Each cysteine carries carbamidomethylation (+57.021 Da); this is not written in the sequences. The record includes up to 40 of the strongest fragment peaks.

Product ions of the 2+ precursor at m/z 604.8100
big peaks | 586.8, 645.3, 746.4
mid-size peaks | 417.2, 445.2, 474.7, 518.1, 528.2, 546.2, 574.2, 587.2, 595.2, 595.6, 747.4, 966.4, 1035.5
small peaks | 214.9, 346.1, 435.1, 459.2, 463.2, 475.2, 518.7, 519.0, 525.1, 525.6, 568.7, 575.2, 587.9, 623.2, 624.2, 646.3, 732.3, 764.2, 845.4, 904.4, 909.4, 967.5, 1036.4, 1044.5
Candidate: ELGYTADIQAK
P(correct): 99%
Theoretical neutral mass: 1207.6085 Da | Share of listed intensity explained: 57% | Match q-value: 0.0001 | Neutral mass: 1207.605 Da
Ions assigned:
214.9  a2
346.1  y3
435.1  a4
445.2  b4-H2O
459.2  y4
463.2  b4
474.7  y9-H2O++
546.2  b5-H2O
574.2  y5
575.2  y5 M+1
595.6  p-H2O++
645.3  y6
646.3  y6 M+1
732.3  b7-H2O
746.4  y7
747.4  y7 M+1
845.4  b8-H2O
909.4  y8
966.4  y9
967.5  y9 M+1
1044.5  b10-H2O

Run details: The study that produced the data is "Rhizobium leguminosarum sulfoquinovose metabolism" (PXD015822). Species sampled: Rhizobium cf. leguminosarum. Sample details: material: whole cell lysate; treatment: sulfoquinovose. The enzyme used for digestion was trypsin. Recorded with CID fragmentation (instrument: LTQ Orbitrap Elite). Fragment m/z values are accurate only to about 0.5.